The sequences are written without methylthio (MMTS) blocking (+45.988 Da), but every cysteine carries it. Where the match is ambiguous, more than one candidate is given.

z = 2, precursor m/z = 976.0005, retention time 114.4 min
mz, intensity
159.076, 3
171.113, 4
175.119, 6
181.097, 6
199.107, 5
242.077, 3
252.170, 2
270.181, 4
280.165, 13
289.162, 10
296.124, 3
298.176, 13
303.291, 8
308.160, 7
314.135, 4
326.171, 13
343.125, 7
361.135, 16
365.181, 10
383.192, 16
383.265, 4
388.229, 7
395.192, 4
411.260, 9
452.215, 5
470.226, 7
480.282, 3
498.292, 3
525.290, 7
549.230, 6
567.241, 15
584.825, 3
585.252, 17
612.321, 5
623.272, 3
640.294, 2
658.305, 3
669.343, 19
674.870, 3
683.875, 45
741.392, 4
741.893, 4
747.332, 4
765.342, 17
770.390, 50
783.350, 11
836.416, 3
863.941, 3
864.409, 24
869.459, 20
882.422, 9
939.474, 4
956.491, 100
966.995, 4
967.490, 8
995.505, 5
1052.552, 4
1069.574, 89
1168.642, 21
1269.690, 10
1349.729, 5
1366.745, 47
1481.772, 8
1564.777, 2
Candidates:
1. [Gln->pyro-Glu]-QLTGSDPTVISVTGSHVNR, near certain, 99%
Mods: cyclisation to pyroglutamate on the N-terminus
Molecular formula: C82H135N25O30
Cleavages seen: 17 of 18
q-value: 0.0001
Species: Mus musculus
Annotation:
- y1, 175.12
- y2, 289.16
- y3, 388.23
- y4, 525.29
- y5, 612.32
- y6, 669.34
- y7, 770.39
- y8, 869.46
- y9, 956.49
- y10, 1069.57
- y11, 1168.64
- y11++, 584.83
- y12, 1269.69
- y13, 1366.75
- y13++, 683.88
- y14, 1481.77
- y14++, 741.39
- y17++, 863.94
- b3, 326.17
- b4, 383.19
- b5, 470.23
- b6, 585.25
- b8, 783.35
- b9, 882.42
- b10, 995.51
- y10-NH3, 1052.55
- y13-NH3, 1349.73
- y13-H2O++, 674.87
- b3-H2O, 308.16
- b4-H2O, 365.18
- b5-H2O, 452.22
- b6-H2O, 567.24
- b8-H2O, 765.34
- b9-H2O, 864.41
- a3, 298.18
- precursor-H2O++, 967.00
- precursor-NH3++, 967.49
- internal TG, 159.08
- internal PT-CO, 171.11
- internal PT-H2O, 181.10
- internal PT, 199.11
- internal DPT-H2O, 296.12
- internal DPT, 314.14
- internal TGSD, 361.14
- internal PTVI, 411.26
- internal PTVIS, 498.29
- y14++ isotope, 741.89

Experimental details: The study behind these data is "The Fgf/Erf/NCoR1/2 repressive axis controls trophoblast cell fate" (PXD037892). Taxon: Mus musculus. The sample: strain: TSGFP trophoblast stem cell line; material: trophoblast stem cells; genotype: Tbl1x-3xFlag overexpression; treatment: PD0325901; dose: 3 µM; extract: anti-FLAG co-immunoprecipitation of nuclear extract, on-bead digest; method: Q Exactive HF. Proteins were subjected to digestion with trypsin. The data were collected using HCD fragmentation.